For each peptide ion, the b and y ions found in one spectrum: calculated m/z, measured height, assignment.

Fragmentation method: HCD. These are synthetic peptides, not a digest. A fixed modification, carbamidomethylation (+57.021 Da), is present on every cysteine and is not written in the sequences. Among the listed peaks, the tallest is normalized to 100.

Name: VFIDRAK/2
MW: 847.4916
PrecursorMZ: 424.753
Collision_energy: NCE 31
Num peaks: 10
147.113 2 y1
218.150 1 y2
247.144 19 b2
301.685 4 y5²⁺
374.251 15 y3
375.219 22 y6²⁺
489.278 29 y4
602.362 100 y5
631.356 1 b5
749.430 46 y6

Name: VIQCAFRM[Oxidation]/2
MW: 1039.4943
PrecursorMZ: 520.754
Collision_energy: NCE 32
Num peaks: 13
166.053 7 y1
213.160 28 b2
322.154 21 y2
341.218 10 b3
350.649 3 y5²⁺
414.678 9 y6²⁺
469.223 31 y3
471.220 3 y7²⁺
540.260 51 y4
700.291 78 y5
828.349 100 y6
875.456 2 b7
941.433 9 y7

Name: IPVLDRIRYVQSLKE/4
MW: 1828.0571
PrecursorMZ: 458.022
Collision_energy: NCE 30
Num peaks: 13
148.060 21 y1
211.144 2 b2
276.155 9 y2
431.254 3 y10³⁺
507.291 9 y12³⁺
540.314 25 y13³⁺
572.665 100 y14³⁺
646.378 4 y10²⁺
703.398 2 y6
720.920 44 b12²⁺
760.433 3 y12²⁺
777.462 1 b13²⁺
809.967 2 y13²⁺

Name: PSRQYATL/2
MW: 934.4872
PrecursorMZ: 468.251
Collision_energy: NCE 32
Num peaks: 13
132.102 57 y1
185.092 6 b2
233.150 59 y2
316.661 36 b5²⁺
341.193 12 b3
352.180 29 b6²⁺
402.704 14 b7²⁺
469.252 21 b4
632.315 45 b5
703.352 100 b6
751.410 7 y6
804.400 49 b7
838.442 26 y7

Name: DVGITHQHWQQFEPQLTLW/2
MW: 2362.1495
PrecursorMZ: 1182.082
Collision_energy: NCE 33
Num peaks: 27
205.097 25 y1
215.103 5 b2
272.124 21 b3
318.181 28 y2
385.208 4 b4
419.229 3 y3
486.256 6 b5
532.313 6 y4
601.789 12 b10²⁺
623.315 13 b6
665.818 46 b11²⁺
739.352 27 b12²⁺
751.373 26 b7
757.424 49 y6
803.873 100 b13²⁺
852.400 19 b14²⁺
886.467 4 y7
888.432 37 b8
916.429 42 b15²⁺
972.971 15 b16²⁺
1023.495 6 b17²⁺
1046.524 9 y16²⁺
1074.512 21 b9
1202.570 23 b10
1330.629 16 b11
1477.697 7 b12
1606.740 16 b13

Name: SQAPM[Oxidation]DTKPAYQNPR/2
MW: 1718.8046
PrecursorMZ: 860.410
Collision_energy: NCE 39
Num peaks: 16
175.119 3 y1
216.098 38 b2
272.172 12 y2
287.135 9 b3
386.215 4 y3
423.217 3 y7²⁺
487.264 2 y8²⁺
514.273 4 y4
677.337 6 y5
717.346 2 y12²⁺
748.374 6 y6
845.426 100 y7
973.521 15 y8
1074.569 16 y9
1189.596 10 y10
1336.631 1 y11

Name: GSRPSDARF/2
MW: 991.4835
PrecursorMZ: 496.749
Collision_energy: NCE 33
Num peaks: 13
145.061 4 b2
166.086 5 y1
301.162 17 b3
346.672 6 y6²⁺
393.224 80 y3
414.210 11 b8²⁺
424.722 1 y7²⁺
485.247 2 b5
508.251 2 y4
595.283 3 y5
600.274 100 b6
671.311 7 b7
692.336 38 y6

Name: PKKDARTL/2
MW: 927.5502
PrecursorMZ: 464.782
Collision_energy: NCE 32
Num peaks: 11
226.155 23 b2
233.150 2 y2
352.208 6 y6²⁺
354.250 2 b3
399.235 3 b7²⁺
416.256 38 y7²⁺
460.288 61 y4
469.277 3 b4
575.315 44 y5
703.410 100 y6
831.505 28 y7

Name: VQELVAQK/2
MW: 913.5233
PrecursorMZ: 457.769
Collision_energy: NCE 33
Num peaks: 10
147.113 100 y1
228.134 77 b2
275.171 31 y2
346.208 72 y3
357.177 15 b3
445.277 54 y4
470.261 5 b4
558.361 28 y5
768.425 13 b7
815.462 13 y7